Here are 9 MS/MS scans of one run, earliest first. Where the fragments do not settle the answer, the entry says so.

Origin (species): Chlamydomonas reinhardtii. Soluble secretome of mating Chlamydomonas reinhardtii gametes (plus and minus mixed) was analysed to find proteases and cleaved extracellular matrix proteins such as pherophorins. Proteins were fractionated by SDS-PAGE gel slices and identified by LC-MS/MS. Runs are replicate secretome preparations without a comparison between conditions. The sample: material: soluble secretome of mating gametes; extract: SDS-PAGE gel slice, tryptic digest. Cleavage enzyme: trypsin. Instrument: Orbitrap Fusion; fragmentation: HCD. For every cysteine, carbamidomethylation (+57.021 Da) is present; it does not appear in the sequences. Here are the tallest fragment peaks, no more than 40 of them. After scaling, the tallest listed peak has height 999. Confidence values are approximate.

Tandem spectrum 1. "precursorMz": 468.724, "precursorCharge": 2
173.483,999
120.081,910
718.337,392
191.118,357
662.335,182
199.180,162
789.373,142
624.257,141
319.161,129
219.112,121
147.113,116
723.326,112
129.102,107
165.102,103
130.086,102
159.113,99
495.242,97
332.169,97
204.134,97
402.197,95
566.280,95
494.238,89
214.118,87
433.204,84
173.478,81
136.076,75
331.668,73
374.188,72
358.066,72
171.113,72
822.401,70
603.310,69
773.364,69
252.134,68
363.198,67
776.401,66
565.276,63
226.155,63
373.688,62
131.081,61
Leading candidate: VNVACMSR (confidence 90%)
Molecular formula: C36H65N13O12S2
Monoisotopic mass: 935.4317 Da
Matched intensity: 6%
Protein match: PPM-type phosphatase domain-containing protein (CHLRE_01g030200v5, A8HQG8)
Assigned peaks: 624.257 -> y5, 723.326 -> y6, 214.118 -> b2

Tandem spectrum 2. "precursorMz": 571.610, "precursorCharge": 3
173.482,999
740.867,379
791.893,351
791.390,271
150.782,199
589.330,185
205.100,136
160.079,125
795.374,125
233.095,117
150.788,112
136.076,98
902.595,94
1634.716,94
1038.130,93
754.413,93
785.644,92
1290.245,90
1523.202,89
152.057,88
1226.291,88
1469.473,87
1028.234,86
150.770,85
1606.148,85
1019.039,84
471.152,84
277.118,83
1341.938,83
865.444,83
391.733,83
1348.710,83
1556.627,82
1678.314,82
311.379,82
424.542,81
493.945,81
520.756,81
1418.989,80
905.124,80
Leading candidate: MTGFSDKEEVAAGKDK (confidence 60%)
Assigned peaks: 740.867 -> y14^2, 791.893 -> y15^2 13C, 791.390 -> y15^2, 589.330 -> y6, 205.100 -> a2, 233.095 -> b2

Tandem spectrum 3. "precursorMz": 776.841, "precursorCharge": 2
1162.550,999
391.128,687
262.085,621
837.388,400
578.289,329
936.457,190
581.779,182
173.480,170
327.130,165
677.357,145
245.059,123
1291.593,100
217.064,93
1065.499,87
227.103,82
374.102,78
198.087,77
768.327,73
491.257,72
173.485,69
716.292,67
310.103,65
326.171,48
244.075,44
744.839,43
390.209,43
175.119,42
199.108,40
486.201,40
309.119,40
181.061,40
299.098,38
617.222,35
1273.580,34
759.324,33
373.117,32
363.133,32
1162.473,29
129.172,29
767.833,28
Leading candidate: M(ox)NEPEVCVSTTNR (confidence 99%)
Molecular formula: C60H101N19O25S2
Monoisotopic mass: 1551.6657 Da
Matched intensity: 89%
Protein match: Aconitase/3-isopropylmalate dehydratase large subunit alpha/beta/alpha domain-containing protein (CHLRE_01g004500v5, A8JG03)
Assigned peaks: 1162.550 -> y10, 391.128 -> b3, 262.085 -> b2, 837.388 -> y7, 578.289 -> y5, 936.457 -> y8, 581.779 -> y10^2, 327.130 -> b3-CH4SO, 677.357 -> y6, 245.059 -> b2-NH3, 1291.593 -> y11, 1065.499 -> y9, 227.103 -> int EP, 374.102 -> b3-NH3, 198.087 -> b2-CH4SO, 768.327 -> precursor-NH3^2, 491.257 -> y4, 716.292 -> b6, 326.171 -> int PEV, 244.075 -> b2-H2O, 744.839 -> precursor-CH4SO^2, 390.209 -> y3, 175.119 -> y1, 199.108 -> int EP-CO, 486.201 -> int PEVC, 617.222 -> b5, 1273.580 -> y11-H2O, 373.117 -> b3-H2O, 363.133 -> a3, 767.833 -> precursor-H2O^2

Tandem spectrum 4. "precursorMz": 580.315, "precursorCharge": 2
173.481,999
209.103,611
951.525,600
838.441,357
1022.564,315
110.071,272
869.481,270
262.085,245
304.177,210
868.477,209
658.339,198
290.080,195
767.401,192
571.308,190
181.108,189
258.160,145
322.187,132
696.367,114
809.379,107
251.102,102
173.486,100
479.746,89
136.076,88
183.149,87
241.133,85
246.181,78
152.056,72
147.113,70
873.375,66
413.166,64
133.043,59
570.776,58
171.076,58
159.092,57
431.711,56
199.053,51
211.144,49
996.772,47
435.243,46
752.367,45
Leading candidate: HALAAFTTATR (confidence 99%)
Molecular formula: C51H82N16O15
Monoisotopic mass: 1158.6146 Da
Matched intensity: 46%
Protein match: Uncharacterized protein (CHLRE_01g036400v5, A0A2K3E787)
Assigned peaks: 209.103 -> b2, 951.525 -> y9, 838.441 -> y8, 1022.564 -> y10, 110.071 -> immonium H, 304.177 -> b3-H2O, 767.401 -> y7, 571.308 -> precursor-H2O^2, 181.108 -> a2, 322.187 -> b3, 696.367 -> y6

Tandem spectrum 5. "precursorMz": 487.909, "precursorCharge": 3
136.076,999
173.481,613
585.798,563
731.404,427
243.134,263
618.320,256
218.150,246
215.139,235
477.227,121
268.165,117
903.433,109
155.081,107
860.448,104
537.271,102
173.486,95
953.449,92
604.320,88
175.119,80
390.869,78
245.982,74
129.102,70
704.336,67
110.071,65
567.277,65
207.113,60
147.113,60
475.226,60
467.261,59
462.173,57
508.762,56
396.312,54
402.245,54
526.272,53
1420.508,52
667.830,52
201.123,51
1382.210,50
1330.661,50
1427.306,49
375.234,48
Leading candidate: GAYPGLAQHFSDAK (confidence 99%)
Molecular formula: C66H96N18O20
Monoisotopic mass: 1460.7048 Da
Matched intensity: 49%
Protein match: C-CAP/cofactor C-like domain-containing protein (CHLRE_06g293250v5, A0A2K3DQJ6)
Assigned peaks: 136.076 -> immonium Y, 585.798 -> y11^2, 218.150 -> y2, 268.165 -> int PGL, 903.433 -> y8, 155.081 -> int PG, 537.271 -> y10^2, 604.320 -> int PGLAQH, 390.869 -> y11^3, 129.102 -> y1-H2O, 704.336 -> y6, 110.071 -> immonium H, 567.277 -> y5, 147.113 -> y1, 467.261 -> int PGLAQ, 508.762 -> y9^2, 201.123 -> y2-NH3
Likely co-fragmented peptide: IEISELNR, charge 2, m/z 487.27; its peaks: 175.119 -> y1, 243.134 -> b2, 402.245 -> y3, 618.320 -> y5, 731.404 -> y6, 860.448 -> y7

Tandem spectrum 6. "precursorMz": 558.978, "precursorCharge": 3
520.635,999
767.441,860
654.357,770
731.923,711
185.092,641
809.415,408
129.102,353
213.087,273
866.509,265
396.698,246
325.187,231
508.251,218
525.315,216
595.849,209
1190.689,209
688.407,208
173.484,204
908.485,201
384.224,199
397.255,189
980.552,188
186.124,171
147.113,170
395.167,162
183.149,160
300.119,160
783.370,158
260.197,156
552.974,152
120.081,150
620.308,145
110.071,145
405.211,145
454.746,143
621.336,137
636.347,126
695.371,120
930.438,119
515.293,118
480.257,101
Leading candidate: DPSGKPINVLEQHIK (confidence 99%)
Molecular formula: C74H123N21O23
Monoisotopic mass: 1673.9101 Da
Matched intensity: 88%
Protein match: UDP-arabinopyranose mutase (EZY11, A2PZC2)
Assigned peaks: 520.635 -> y14^3, 767.441 -> y6, 654.357 -> y5, 731.923 -> y13^2, 185.092 -> a2, 809.415 -> b8, 129.102 -> y1-H2O, 213.087 -> b2, 866.509 -> y7, 396.698 -> b8-NH3^2, 325.187 -> int PIN, 508.251 -> int LEQH, 525.315 -> y4, 595.849 -> y10^2, 1190.689 -> y10, 688.407 -> y12^2, 908.485 -> b9, 384.224 -> y6^2, 397.255 -> y3, 980.552 -> y8, 186.124 -> int GK, 147.113 -> y1, 395.167 -> int EQH, 300.119 -> b3, 260.197 -> y2, 552.974 -> precursor-H2O^3, 110.071 -> immonium H, 405.211 -> b8^2, 454.746 -> b9^2, 636.347 -> y5-H2O, 695.371 -> b7

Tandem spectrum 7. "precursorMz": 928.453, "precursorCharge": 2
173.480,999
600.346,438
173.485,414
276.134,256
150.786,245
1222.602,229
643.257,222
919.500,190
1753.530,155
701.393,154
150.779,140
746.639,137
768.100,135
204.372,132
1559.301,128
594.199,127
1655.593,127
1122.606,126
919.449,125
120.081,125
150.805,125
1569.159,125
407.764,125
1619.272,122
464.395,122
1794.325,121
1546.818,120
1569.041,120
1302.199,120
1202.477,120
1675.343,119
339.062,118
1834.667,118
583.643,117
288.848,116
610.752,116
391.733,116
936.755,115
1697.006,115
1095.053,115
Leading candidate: GAFVCVDSTFATPINTR (confidence 90%)
Molecular formula: C81H126N22O26S
Monoisotopic mass: 1854.8934 Da
Matched intensity: 22%
Protein match: plant cystathionine gamma-synthase (CHLRE_03g144627v5, A8J355)
Assigned peaks: 600.346 -> y5, 276.134 -> b3, 1222.602 -> y11, 919.500 -> y8, 701.393 -> y6, 919.449 -> precursor-H2O^2, 120.081 -> immonium F

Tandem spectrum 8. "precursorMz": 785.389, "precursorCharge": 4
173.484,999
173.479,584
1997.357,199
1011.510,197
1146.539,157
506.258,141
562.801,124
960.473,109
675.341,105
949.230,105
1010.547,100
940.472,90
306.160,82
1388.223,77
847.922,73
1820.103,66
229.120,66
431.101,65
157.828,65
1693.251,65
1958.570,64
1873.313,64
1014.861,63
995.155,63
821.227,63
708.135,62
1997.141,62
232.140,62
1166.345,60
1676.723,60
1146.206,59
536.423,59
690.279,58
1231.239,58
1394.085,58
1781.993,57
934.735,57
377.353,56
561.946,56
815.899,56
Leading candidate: TSTHSELLAAIAGGAENAANLGEGDLNSELGR (confidence 90%)
Molecular formula: C129H212N40O51
Monoisotopic mass: 3137.5225 Da
Matched intensity: 23%
Protein match: Serpin domain-containing protein (CHLRE_16g679550v5, A0A2K3CV60)
Assigned peaks: 1011.510 -> b10, 1146.539 -> y11, 506.258 -> b10^2, 562.801 -> b11^2, 960.473 -> y9, 675.341 -> y6, 940.472 -> b9, 847.922 -> b18^2, 232.140 -> y2

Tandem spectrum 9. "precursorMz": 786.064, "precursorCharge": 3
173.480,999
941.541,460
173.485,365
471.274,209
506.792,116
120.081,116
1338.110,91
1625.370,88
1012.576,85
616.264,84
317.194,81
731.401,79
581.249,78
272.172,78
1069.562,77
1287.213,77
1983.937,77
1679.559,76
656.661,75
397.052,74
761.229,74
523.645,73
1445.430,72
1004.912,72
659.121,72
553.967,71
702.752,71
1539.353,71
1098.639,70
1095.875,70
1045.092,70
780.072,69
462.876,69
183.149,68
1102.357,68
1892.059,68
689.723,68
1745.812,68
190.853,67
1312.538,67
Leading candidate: GAFEEGPDGSAAAALAPLSVLDAAR (confidence 60%)
Assigned peaks: 941.541 -> y9, 471.274 -> y9^2, 506.792 -> y10^2, 120.081 -> immonium F, 1012.576 -> y10, 317.194 -> y3, 731.401 -> y7